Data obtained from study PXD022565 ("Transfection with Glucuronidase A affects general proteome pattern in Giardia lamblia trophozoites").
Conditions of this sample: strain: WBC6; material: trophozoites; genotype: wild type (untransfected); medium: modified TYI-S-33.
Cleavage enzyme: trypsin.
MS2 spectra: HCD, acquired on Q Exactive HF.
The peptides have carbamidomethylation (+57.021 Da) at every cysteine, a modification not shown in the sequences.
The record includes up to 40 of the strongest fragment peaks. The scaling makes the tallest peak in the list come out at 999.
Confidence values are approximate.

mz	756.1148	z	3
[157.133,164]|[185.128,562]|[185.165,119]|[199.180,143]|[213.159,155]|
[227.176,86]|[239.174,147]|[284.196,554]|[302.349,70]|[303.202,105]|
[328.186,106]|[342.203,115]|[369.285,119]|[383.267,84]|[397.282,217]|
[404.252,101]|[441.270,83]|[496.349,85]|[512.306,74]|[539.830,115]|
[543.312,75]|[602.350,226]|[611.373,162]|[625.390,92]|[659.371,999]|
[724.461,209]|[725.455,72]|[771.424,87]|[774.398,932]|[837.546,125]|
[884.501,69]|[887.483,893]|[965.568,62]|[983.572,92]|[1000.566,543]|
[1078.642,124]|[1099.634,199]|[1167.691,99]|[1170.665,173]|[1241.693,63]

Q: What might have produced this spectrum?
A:
1. LAVIVDILSTAAVLIDGPTTGVK | 0.99

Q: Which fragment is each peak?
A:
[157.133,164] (a2)|[185.128,562] (b2)|[185.165,119] (VI-CO internal)|[199.180,143] (IL-CO internal)|[213.159,155] (VI internal)|
[227.176,86] (IL internal)|[239.174,147] (unknown)|[284.196,554] (b3)|[302.349,70] (unknown)|[303.202,105] (y3)|
[328.186,106] (IVD internal)|[342.203,115] (DIL internal)|[369.285,119] (a4)|[383.267,84] (AVIV internal)|[397.282,217] (b4)|
[404.252,101] (y4)|[441.270,83] (IVDI internal)|[496.349,85] (b5)|[512.306,74] (unknown)|[539.830,115] (unknown)|
[543.312,75] (unknown)|[602.350,226] (y6)|[611.373,162] (b6)|[625.390,92] (unknown)|[659.371,999] (y7)|
[724.461,209] (b7)|[725.455,72] (unknown)|[771.424,87] (unknown)|[774.398,932] (y8)|[837.546,125] (b8)|
[884.501,69] (unknown)|[887.483,893] (y9)|[965.568,62] (unknown)|[983.572,92] (unknown)|[1000.566,543] (y10)|
[1078.642,124] (b11-H2O)|[1099.634,199] (y11)|[1167.691,99] (b12)|[1170.665,173] (y12)|[1241.693,63] (unknown)

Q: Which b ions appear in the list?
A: b2, b3, b4, b5, b6, b7, b8 and b12.